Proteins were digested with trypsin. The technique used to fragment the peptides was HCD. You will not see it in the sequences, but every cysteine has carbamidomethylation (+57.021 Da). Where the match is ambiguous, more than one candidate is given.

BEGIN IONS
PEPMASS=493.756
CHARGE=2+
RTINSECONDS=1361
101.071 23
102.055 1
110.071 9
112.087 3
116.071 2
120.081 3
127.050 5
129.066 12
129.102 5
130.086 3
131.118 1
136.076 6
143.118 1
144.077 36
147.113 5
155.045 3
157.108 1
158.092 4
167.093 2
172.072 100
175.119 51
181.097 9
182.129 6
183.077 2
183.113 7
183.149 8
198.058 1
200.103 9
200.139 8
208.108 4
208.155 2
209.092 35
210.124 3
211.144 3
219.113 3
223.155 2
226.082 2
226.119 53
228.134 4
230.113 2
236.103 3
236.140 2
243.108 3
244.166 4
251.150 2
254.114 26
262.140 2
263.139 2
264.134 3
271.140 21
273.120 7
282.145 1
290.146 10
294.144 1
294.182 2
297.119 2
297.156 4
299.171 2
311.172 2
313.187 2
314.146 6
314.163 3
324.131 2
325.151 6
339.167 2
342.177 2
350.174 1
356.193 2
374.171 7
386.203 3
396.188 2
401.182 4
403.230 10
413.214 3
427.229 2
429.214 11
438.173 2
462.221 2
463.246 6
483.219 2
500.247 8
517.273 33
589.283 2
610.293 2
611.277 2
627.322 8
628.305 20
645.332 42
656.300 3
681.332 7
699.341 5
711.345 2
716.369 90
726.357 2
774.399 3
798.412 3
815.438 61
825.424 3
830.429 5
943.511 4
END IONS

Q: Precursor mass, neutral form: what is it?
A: The expression (m/z − 1.00728) × 2 evaluates to 985.497 Da.

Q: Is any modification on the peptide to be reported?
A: Yes, the following: carbamylation on the N-terminus.

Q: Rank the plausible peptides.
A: [Carbamyl]-QVAQNLDR, probability 99%

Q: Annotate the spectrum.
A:
Imm-Q	101.07
Imm-R-NH3	112.09
a_1	144.08
y_1-H2O	157.11
y_1-NH3	158.09
b_1	172.07
y_1	175.12
internal-AQ	200.10
internal-NL-CO	200.14
internal-NL	228.13
internal-QN	243.11
b_2-NH3	254.11
b_2	271.14
y_2-NH3	273.12
y_2	290.15
internal-VAQ	299.17
internal-AQN	314.15
y_5-H2O++	314.16
b_3-NH3	325.15
b_3	342.18
y_6-NH3++	350.17
internal-QNL	356.19
y_3-NH3	386.20
y_3	403.23
internal-VAQN	413.21
internal-AQNL	427.23
y_4-NH3	500.25
y_4	517.27
y_5-H2O	627.32
y_5-NH3	628.31
y_5	645.33
y_6-NH3	699.34
y_6	716.37
y_7-NH3	798.41
y_7	815.44

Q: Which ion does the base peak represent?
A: m/z 172.072, ion b_1, the first residue (Q), charge 1+.

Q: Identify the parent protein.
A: Delta-1-pyrroline-5-carboxylate dehydrogenase, mitochondrial (ALDH4A1, P30038), residues 297 to 304.

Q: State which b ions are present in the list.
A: b1, b2 and b3.

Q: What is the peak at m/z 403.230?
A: The signal at m/z 403.230 is annotated y_3: the last 3 residues (LDR), charge 1+.